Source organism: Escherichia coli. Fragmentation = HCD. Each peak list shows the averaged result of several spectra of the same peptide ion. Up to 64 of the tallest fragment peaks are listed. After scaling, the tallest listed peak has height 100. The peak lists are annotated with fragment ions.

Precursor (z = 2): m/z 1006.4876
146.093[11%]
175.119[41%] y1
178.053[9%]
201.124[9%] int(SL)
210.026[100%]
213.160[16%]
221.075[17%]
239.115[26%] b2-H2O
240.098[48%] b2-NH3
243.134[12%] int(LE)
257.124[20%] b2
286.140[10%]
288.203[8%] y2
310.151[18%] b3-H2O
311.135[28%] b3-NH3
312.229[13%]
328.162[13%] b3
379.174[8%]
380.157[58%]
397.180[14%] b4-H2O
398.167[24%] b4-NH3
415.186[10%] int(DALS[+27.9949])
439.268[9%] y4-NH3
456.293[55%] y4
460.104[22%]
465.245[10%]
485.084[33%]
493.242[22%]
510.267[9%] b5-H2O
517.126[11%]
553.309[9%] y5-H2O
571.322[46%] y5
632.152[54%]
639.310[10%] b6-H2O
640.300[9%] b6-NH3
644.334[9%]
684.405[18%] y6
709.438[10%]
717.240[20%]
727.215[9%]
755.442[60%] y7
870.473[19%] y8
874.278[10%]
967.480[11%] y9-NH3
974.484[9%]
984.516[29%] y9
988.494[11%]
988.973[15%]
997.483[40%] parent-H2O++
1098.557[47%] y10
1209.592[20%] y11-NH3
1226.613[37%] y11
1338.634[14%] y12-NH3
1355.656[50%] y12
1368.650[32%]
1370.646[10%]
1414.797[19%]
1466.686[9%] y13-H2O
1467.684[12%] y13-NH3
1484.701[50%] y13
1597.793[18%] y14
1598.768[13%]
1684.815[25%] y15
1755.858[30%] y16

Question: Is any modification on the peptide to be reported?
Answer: Yes, the peptide carries formylation on S14.

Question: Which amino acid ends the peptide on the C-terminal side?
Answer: R (arginine).

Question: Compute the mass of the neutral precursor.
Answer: The neutral mass is 2010.961 Da, from (m/z − 1.00728) × 2.

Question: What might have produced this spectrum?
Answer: QQASLEEQNNDALS[+27.9949]PAIR - almost certain

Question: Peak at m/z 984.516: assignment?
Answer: m/z 984.516: y9, the last 9 residues (NDALSPAIR), charge 1+.